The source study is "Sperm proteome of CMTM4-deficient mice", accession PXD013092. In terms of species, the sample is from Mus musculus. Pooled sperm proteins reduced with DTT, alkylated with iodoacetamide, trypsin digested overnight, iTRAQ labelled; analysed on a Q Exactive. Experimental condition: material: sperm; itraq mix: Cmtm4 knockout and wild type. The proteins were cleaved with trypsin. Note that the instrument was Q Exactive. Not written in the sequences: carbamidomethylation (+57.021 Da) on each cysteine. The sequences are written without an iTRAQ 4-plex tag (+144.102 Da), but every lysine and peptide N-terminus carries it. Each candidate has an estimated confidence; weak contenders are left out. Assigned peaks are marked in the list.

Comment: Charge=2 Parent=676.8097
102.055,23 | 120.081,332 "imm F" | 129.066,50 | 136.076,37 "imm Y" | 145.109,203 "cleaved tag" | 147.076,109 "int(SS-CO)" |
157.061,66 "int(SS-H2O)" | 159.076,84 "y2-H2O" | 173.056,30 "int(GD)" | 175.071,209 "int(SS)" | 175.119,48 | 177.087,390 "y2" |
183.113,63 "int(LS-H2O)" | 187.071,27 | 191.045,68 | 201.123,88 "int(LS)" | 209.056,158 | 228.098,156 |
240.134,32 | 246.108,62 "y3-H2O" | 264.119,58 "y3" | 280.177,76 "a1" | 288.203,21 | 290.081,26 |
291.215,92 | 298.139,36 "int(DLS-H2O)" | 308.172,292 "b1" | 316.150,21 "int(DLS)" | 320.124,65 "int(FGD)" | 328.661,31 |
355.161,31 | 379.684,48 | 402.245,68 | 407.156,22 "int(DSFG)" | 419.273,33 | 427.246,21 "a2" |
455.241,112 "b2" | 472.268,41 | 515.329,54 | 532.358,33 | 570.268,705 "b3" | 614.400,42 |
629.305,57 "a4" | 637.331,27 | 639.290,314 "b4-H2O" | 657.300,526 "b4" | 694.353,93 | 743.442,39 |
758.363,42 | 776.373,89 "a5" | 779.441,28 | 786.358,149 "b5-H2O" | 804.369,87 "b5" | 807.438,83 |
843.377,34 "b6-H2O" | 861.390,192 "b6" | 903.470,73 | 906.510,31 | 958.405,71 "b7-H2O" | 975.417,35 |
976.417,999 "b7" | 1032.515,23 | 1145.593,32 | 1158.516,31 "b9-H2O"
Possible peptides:
#1 YFDSFGDLSSA - near certain
Elemental formula: C59[13C]3H85N12[15N]O21 | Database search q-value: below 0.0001 | Neutral mass: 1351.605 Da